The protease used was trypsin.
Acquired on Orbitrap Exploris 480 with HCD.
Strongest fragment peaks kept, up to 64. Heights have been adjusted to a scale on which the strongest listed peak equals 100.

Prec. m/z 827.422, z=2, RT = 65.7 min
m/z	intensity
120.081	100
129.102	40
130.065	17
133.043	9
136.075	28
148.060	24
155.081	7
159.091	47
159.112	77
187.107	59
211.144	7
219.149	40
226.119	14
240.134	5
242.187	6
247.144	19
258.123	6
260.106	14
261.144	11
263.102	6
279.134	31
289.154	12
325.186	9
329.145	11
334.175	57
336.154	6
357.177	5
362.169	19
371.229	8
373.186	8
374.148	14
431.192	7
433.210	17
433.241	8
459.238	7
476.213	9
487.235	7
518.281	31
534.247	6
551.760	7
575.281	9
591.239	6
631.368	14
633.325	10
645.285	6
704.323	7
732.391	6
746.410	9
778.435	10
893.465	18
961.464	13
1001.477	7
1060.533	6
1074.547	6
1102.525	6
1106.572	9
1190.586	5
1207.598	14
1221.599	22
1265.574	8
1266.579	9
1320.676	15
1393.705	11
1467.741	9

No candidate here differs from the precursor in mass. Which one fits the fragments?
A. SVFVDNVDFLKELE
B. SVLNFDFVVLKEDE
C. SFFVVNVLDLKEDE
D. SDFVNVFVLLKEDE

A

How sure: high
Labelled peaks: 120.081 imm(F), 148.060 y1, 159.112 a2, 187.107 b2, 219.149 VF-CO internal, 242.187 LK internal, 247.144 VF internal, 261.144 y2, 263.102 DF internal, 329.145 VDN internal, 334.175 b3, 362.169 FVD internal, 371.229 LKE internal, 433.241 b4, 476.213 FVDN internal, 518.281 y4, 631.368 y5, 645.285 b6-NH3, 778.435 y6, 893.465 y7, 1106.572 y9, 1221.599 y10, 1320.676 y11, 1393.705 b12, 1467.741 y12